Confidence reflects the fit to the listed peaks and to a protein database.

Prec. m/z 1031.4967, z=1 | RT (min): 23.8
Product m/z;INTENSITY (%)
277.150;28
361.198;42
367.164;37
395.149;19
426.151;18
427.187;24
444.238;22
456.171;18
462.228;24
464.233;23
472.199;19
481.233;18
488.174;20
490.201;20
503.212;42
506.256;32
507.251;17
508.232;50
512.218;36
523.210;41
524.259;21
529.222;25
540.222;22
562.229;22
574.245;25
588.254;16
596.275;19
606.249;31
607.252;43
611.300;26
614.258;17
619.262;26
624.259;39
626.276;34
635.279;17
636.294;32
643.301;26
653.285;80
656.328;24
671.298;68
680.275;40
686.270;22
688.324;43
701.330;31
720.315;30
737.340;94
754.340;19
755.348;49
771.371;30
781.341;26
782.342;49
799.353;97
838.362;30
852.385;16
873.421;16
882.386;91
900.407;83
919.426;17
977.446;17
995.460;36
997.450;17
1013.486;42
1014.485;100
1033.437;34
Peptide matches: {"LYSGSYQTI": 0.99}
Molecular formula: C47H70N10O16 | Calculated mass: 1030.4971 Da | Error: -7.5 ppm | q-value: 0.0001 | Source protein: E3 ubiquitin-protein ligase TRAF7 (TRAF7, Q6Q0C0) | Position in protein: 533-541 | Taxon: Homo sapiens | Observed mass: 1030.489 Da | Order not shown by the fragments: L1-Y2, S3-G4
Matched peaks: 361.198 is y3, 524.259 is y4, 611.300 is y5, 755.348 is y7, 277.150 is b2, 508.232 is b5, 671.298 is b6, 799.353 is b7, 900.407 is b8, 506.256 is y4-H2O, 507.251 is y4-NH3, 737.340 is y7-H2O, 653.285 is b6-H2O, 781.341 is b7-H2O, 782.342 is b7-NH3, 882.386 is b8-H2O, 643.301 is a6, 1013.486 is p-H2O, 1014.485 is p-NH3, 395.149 is int(YSGS)

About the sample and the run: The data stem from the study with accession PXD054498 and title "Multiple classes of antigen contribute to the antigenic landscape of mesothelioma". The analysed material came from Homo sapiens. The peptides went into the measurement without being digested by a protease. Note that the instrument was Bruker Daltonics timsTOF series.